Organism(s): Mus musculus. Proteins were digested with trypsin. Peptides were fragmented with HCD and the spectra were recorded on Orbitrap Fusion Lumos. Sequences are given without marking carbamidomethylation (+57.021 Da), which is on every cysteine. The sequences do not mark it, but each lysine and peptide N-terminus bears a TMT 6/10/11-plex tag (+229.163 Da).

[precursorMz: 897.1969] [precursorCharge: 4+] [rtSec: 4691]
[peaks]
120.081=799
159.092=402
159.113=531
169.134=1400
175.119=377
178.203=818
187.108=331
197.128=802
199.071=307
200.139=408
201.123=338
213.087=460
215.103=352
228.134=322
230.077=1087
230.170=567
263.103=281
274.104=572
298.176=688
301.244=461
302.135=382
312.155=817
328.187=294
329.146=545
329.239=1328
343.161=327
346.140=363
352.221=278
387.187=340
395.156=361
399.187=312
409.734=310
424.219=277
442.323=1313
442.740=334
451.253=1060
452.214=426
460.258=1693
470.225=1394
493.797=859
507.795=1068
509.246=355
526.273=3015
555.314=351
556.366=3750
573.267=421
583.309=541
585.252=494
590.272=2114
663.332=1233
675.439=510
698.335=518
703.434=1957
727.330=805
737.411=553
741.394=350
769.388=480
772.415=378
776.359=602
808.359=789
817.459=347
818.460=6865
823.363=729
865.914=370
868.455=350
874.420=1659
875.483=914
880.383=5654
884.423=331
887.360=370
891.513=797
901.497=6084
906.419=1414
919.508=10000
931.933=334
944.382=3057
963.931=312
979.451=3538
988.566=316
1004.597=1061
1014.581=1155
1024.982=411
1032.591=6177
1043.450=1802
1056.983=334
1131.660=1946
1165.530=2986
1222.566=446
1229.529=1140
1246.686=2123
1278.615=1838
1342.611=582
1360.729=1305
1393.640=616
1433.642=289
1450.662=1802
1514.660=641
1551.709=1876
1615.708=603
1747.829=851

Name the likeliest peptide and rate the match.
VLNFDTLVDNISVDPVTGDLWVGCHPNGM(+15.99)R
Certainty: 99%

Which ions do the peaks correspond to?
b6	919.508
b5	818.460
b7	1032.591
b6-H2O	901.497
y8-CH4SO	880.383
b3	556.366
y9-CH4SO	979.451
y8	944.382
y5-CH4SO	526.273
y10-CH4SO	1165.530
b9	1246.686
y5	590.272
b4	703.434
b8	1131.660
y14-CH4SO	1551.709
y11-CH4SO	1278.615
y9	1043.450
y13-CH4SO	1450.662
y16-CH4SO 2+	874.420
y16 2+	906.419
int(PV-CO)	169.134
int(PVTGD)	470.225
b1	329.239
b2	442.323
b10	1360.729
y6-CH4SO	663.332
b7-H2O	1014.581
y10	1229.529
int(DN)	230.077
a7	1004.597
y16-CH4SO	1747.829
int(VDP)	312.155
y6	727.330
int(PV)	197.128
immonium F	120.081
a6	891.513
y14 2+	808.359
y7-CH4SO	823.363
int(PVT)	298.176
y13	1514.660
y12-CH4SO	1393.640
y14	1615.708
y14-CH4SO 2+	776.359
y11	1342.611
int(TGD)	274.104
intact tag	230.170
int(VDN)	329.146
int(PVTGDL)	583.309
int(SV-CO)	159.113
a4	675.439
a1	301.244
int(DP)	213.087
y19-CH4SO 2+	1024.982
int(LN-CO)	200.139
immonium W	159.092
int(SVD)	302.135
y1	175.119
y7	887.360
int(VD)	215.103
int(TGDL)	387.187
int(IS)	201.123
y19 2+	1056.983
y17-CH4SO 2+	931.933
int(SV)	187.108
int(DNI)	343.161
int(LN)	228.134
int(SVDP)	399.187
y17 2+	963.931
int(LVD)	328.187
int(FD)	263.103

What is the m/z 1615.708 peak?
At m/z 1615.708: y14, corresponding to the last 14 residues (TGDLWVGCHPNGMR), charge 1+.

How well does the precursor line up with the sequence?
The calculated m/z is 897.1971, so the error is -0.3 ppm.

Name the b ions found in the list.
b1, b2, b3, b4, b5, b6, b7, b8, b9 and b10.

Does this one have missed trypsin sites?
No site was missed.